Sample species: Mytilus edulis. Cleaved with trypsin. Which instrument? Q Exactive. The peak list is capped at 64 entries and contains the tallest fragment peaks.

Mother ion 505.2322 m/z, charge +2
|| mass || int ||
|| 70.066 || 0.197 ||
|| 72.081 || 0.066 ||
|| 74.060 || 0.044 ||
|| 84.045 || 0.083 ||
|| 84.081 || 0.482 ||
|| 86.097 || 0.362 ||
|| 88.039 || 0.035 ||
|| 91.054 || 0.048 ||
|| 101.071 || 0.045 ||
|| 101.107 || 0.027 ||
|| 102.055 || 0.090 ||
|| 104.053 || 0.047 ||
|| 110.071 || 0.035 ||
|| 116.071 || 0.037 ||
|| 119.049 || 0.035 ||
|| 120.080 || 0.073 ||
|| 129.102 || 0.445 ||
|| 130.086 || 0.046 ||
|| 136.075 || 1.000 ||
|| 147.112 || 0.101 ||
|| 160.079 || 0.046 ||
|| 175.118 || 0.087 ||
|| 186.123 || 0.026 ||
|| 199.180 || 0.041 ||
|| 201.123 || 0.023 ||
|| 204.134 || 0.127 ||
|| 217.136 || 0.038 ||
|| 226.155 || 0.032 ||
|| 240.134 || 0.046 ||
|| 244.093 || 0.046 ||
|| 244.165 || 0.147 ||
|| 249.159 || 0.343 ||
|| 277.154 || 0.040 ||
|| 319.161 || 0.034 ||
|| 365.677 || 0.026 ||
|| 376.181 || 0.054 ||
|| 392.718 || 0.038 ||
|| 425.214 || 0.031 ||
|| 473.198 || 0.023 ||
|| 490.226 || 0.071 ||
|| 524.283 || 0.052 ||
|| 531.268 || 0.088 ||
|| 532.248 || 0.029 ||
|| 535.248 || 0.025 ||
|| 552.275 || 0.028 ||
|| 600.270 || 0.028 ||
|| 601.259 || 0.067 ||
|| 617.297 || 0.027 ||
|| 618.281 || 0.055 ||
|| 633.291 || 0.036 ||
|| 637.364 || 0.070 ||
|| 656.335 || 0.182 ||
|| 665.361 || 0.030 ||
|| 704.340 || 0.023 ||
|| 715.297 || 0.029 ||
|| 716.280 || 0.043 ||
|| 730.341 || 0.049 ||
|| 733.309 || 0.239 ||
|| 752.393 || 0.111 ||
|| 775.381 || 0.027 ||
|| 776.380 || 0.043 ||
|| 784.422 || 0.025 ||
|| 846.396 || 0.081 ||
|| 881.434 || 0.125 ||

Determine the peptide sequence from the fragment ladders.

In neutral form, the 2+ precursor at m/z 505.2322 has a mass of 1008.450 Da.

y series read C-terminus first; origin at water plus a proton (19.018):
y1 147.112: +128.094 = K
y2 204.134: +57.022 = G
y3 319.161: +115.027 = D
y4 376.181: +57.020 = G
y5 490.226: +114.045 = N
y6 618.281: +128.055 = Q
y7 733.309: +115.028 = D
y8 846.396: +113.087 = L/I
Difference between MH+ and the last y ion: 163.06 = Y

Calculated mass 1008.451 Da; matched peptide YLDQNGDGK. The ladders do not distinguish L from I.

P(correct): 0.99
Peak labels:
imm(Q-NH3): 84.045
imm(K-NH3): 84.081
imm(L/I): 86.097
imm(D): 88.039
imm(Q): 101.071
imm(K): 101.107
y(1)-H2O: 129.102
y(1)-NH3: 130.086
imm(Y): 136.075
y(1): 147.112
y(2)-H2O: 186.123
y(2): 204.134
int(DQ): 244.093
a(2): 249.159
b(2): 277.154
y(3): 319.161
y(4): 376.181
y(5)-NH3: 473.198
y(5): 490.226
y(6)-H2O: 600.270
y(6)-NH3: 601.259
y(6): 618.281
y(7)-H2O: 715.297
y(7)-NH3: 716.280
y(7): 733.309
y(8): 846.396